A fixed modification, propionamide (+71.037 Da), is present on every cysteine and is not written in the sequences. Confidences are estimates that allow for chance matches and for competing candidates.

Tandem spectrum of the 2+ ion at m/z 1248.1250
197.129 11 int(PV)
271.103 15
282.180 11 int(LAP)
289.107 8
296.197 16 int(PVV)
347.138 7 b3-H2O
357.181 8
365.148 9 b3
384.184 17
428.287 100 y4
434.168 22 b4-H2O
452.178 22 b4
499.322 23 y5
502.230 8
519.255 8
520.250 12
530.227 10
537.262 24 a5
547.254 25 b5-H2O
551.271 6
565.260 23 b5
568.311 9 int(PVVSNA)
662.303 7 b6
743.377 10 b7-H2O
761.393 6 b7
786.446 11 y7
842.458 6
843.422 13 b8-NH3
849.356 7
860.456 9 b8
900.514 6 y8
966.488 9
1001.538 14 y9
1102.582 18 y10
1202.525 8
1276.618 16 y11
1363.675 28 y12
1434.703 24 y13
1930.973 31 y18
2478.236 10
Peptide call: YSNSLPVVSNASCTTNCLAPLAK
Confidence: 90%
Theoretical neutral mass: 2494.2196 Da
Intensity explained: 79%
Bond coverage: 15 of 22
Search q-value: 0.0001
Neutral mass: 2494.235 Da

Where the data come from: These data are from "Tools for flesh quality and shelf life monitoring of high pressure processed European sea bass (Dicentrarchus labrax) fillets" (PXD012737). Biological source: Dicentrarchus labrax. Myofibrillar (Tris/DTT/SDS) or sarcoplasmic (Tris) muscle extracts, acrylamide alkylation, short-GeLC in-gel trypsin digestion, C18 cleanup; nanoLC ChromXP C18 45 min gradient, TripleTOF 5600, IDA library of pooled mixture then SWATH per pool. Experimental condition: run type: pooled QC. The enzyme used for digestion was trypsin. Which instrument? TripleTOF 5600.